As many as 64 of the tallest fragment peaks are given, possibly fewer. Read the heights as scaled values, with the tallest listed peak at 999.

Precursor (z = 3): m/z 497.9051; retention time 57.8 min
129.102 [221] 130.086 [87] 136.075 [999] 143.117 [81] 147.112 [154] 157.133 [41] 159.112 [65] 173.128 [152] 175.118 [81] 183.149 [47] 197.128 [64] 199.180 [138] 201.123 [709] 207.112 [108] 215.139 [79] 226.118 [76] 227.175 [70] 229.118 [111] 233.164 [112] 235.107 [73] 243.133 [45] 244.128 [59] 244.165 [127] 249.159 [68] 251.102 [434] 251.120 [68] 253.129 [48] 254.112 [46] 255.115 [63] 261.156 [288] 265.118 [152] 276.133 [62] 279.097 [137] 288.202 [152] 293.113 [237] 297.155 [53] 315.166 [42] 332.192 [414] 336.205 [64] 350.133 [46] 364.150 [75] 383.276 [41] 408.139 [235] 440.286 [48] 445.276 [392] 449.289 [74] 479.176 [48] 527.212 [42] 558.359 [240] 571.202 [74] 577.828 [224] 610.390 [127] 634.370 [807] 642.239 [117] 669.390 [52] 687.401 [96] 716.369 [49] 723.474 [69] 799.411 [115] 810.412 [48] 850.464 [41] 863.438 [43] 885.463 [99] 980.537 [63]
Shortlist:
1. DYEYAYEIIANK, confident, 99%
Modifications: none; Elemental formula: C69H98N14O23; Monoisotopic mass: 1490.6929 Da; Precursor mass error: +0.4 ppm; Share of listed intensity explained: 55%; Measured neutral mass: 1490.693 Da; Residues whose order the peaks leave open: D1-Y2
Annotation: 129.102 (y1-H2O+); 130.086 (y1-NH3+); 136.075 (imm Y); 147.112 (y1+); 199.180 (int(II-CO)); 207.112 (int(YA-CO)); 215.139 (int(EI-CO)); 227.175 (int(II)); 235.107 (int(YA)); 243.133 (int(EI)); 244.128 (y2-NH3+); 251.102 (a2+); 261.156 (y2+); 265.118 (int(YE-CO)); 279.097 (b2+); 293.113 (int(YE)); 315.166 (y3-NH3+); 332.192 (y3+); 364.150 (int(EYA)); 408.139 (b3+); 445.276 (y4+); 527.212 (int(YEYA)); 558.359 (y5+); 571.202 (b4+); 642.239 (b5+); 669.390 (y6-H2O+); 687.401 (y6+); 850.464 (y7+)

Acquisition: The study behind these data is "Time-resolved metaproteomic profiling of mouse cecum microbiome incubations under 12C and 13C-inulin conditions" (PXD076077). The enzyme used for digestion was trypsin. Peptides were fragmented with HCD and the spectra were recorded on Orbitrap Fusion.